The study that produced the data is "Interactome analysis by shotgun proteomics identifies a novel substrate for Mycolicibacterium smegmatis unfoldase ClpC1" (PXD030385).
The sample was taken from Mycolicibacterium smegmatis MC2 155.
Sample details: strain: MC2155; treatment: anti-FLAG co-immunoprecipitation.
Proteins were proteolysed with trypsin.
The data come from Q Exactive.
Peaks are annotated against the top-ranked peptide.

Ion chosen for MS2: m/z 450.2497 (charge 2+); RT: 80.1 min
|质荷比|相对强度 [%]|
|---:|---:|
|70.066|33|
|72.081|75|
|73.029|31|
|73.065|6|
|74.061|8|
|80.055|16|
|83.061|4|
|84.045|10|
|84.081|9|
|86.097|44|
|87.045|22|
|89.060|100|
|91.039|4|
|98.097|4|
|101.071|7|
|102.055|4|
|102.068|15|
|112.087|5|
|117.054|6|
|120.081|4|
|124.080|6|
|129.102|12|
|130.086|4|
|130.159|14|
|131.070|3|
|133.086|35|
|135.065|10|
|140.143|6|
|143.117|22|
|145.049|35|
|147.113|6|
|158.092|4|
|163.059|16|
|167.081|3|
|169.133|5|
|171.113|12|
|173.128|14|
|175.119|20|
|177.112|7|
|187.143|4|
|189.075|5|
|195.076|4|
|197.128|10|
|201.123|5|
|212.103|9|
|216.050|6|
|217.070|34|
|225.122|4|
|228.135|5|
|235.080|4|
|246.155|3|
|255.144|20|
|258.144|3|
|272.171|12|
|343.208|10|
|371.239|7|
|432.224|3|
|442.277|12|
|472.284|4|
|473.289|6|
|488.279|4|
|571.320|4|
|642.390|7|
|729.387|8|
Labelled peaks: immonium P 70.066 | immonium V 72.081 | immonium T 74.061 | immonium E-18 84.045 | a1 101.071 | immonium E 102.055 | immonium R-17 112.087 | y1-17 158.092 | y1 175.119 | y2-17 255.144 | y2 272.171 | y3 343.208 | y4 442.277 | y6 642.390
Candidate peptides:
- QETVVAPR: confident
PTMs: none
Chemical formula: C38H66N12O13
Calculated monoisotopic mass: 898.4872 Da
Share of listed intensity explained: 27%
Protein match: Aldehyde dehydrogenase (MSMEG_0889, A0QQV4)
Residues: 465-472